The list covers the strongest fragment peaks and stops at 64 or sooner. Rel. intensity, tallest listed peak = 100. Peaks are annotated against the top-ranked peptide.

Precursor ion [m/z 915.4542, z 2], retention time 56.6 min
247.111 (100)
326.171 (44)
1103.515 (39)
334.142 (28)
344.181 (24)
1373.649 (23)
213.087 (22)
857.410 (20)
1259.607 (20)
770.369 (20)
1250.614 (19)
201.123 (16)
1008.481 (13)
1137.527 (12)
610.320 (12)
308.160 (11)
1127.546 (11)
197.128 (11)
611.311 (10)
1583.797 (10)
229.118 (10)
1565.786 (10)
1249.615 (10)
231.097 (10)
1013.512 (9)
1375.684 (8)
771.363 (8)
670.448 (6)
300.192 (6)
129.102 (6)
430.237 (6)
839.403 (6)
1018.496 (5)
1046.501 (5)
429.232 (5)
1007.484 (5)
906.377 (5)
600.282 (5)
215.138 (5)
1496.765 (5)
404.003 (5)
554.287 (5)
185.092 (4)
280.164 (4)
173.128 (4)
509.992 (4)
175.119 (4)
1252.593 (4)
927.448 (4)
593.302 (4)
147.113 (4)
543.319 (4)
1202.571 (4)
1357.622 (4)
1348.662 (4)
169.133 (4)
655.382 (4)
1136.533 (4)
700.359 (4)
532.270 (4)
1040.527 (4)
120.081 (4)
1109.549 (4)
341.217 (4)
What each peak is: 247.111 -> y2, 334.142 -> y3, 1046.501 -> y9, 1103.515 -> y10, 1259.607 -> y12, 1373.649 -> y13, 231.097 -> b2, 344.181 -> b3, 1496.765 -> b14, 1583.797 -> b15, 213.087 -> b2-H2O, 326.171 -> b3-H2O, 554.287 -> b5-NH3, 610.320 -> b6-H2O, 1565.786 -> b15-H2O, 173.128 -> internal LS-CO, 185.092 -> internal SP, 197.128 -> internal TL-H2O, 201.123 -> internal LS, 215.138 -> internal TL, 341.217 -> internal LLN
Putative peptide: ETLLNGVGYLHEGLSPM (confident)
Modifications: none
Chemical formula: C81H128N20O26S
Theoretical neutral mass: 1828.9029 Da
Error: -5.0 ppm
Share of listed intensity explained: 57%
Species: Homo sapiens
Stretches of unproven order: E1-T2, G6-V7, Y9-L14, P16-M17

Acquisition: The sample was sourced from Homo sapiens. Fragmentation method: HCD.